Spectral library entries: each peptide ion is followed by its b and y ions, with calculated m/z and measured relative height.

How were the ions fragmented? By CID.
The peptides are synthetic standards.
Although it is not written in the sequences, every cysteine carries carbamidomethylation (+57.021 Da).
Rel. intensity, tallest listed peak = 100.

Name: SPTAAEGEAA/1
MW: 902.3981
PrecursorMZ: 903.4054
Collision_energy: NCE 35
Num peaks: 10
428.214 6 b5
476.199 3 y5
547.236 6 y6
557.257 19 b6
614.278 8 b7
618.273 4 y7
719.321 3 y8
743.321 84 b8
814.358 100 b9
816.373 2 y9

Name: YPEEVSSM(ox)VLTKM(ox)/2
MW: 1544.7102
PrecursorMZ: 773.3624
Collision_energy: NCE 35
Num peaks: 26
261.123 11 b2
294.148 32 y2
390.166 16 b3
395.196 58 y3
508.280 37 y4
514.262 16 y9(2+)
519.209 37 b4
607.348 26 y5
618.277 47 b5
643.304 21 y11(2+)
690.839 11 b12(2+)
691.831 47 y12(2+)
705.309 16 b6
754.384 26 y6
792.341 5 b7
841.416 32 y7
928.448 100 y8
939.376 16 b8
1027.516 47 y9
1038.445 32 b9
1151.529 47 b10
1156.559 21 y10
1252.577 32 b11
1285.601 21 y11
1380.672 26 b12
1382.654 11 y12

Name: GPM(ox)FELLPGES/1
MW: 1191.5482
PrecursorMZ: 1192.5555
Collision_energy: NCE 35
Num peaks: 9
449.185 2 b4
502.251 4 y5
578.228 3 b5
691.312 12 b6
804.396 100 b7
901.449 2 b8
958.470 1 b9
1087.513 34 b10
1135.534 3 y10